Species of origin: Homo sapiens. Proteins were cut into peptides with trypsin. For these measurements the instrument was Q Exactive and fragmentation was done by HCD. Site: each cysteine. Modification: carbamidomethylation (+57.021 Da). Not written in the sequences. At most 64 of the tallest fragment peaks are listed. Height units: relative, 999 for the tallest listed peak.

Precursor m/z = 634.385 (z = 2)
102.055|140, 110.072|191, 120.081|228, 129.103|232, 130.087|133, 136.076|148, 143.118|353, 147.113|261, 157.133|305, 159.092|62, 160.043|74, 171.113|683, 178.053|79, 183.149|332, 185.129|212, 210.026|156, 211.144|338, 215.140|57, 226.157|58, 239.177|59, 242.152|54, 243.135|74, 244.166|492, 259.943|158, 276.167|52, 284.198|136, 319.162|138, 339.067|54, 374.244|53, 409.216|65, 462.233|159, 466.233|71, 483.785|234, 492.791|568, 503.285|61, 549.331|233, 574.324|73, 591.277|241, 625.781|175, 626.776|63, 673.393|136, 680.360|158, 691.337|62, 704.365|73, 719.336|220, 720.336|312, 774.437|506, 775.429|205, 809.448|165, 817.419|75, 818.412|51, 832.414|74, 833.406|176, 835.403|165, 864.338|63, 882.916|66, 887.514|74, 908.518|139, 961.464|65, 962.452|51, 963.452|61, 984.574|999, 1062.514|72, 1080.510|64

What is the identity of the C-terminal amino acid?
Lysine, i.e. K.

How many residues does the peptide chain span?
Residue count: 12.

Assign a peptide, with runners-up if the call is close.
AVLPLTVAEVQK
Confidence in the match: high

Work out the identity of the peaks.
y1 at 147.113 | y3 at 374.244 | y4 at 503.285 | y5 at 574.324 | y6 at 673.393 | y7 at 774.437 | y8 at 887.514 | y9 at 984.574 | y9 2+ at 492.791 | y10 2+ at 549.331 | b2 at 171.113 | b3 at 284.198 | y1-H2O at 129.103 | y1-NH3 at 130.087 | y9-H2O 2+ at 483.785 | a2 at 143.118 | immonium E at 102.055